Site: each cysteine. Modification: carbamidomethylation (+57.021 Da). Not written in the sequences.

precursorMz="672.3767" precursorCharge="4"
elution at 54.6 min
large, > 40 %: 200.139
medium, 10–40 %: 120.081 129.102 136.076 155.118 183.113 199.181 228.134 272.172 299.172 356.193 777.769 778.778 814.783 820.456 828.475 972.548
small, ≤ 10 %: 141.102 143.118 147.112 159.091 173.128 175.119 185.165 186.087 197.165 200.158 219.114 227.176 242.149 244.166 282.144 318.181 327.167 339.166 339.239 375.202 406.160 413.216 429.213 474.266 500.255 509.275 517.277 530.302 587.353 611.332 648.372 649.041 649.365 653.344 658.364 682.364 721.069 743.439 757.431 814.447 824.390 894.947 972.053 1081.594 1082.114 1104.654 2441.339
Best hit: NIQGLFAPLKLQMEFKAVQQVQR
Posterior probability: 0.99
Modifications: none; Elemental formula: C122H200N34O32S; Theoretical neutral mass: 2685.4789 Da; Precursor mass error: -0.4 ppm; Matched intensity: 59%; Bonds covered: 11 of 22; Precursor neutral mass: 2685.478 Da; Residues the ladder does not order: N1-I2, F6-A7, P8-Q12, M13-K16, Q20-Q22
Fragment matches: 120.081 is immonium F; 175.119 is y1; 186.087 is int(QG); 200.139 is a2; 219.114 is int(FA); 228.134 is b2; 242.149 is int(IQ); 299.172 is int(IQG); 318.181 is int(GLF); 339.166 is b3-NH3; 339.239 is int(PLK); 356.193 is b3; 413.216 is b4; 509.275 is b5-NH3; 530.302 is y4; 648.372 is y16+++; 658.364 is y5; 682.364 is y11++; 721.069 is y18+++; 757.431 is y6; 777.769 is y20+++; 820.456 is y21+++; 828.475 is y7; 972.053 is y16++; 972.548 is y16++ iso1; 2441.339 is y21-H2O

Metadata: The sample analysed here came from Homo sapiens. Peptides were generated by digestion with trypsin. MS2 fragmentation method: HCD.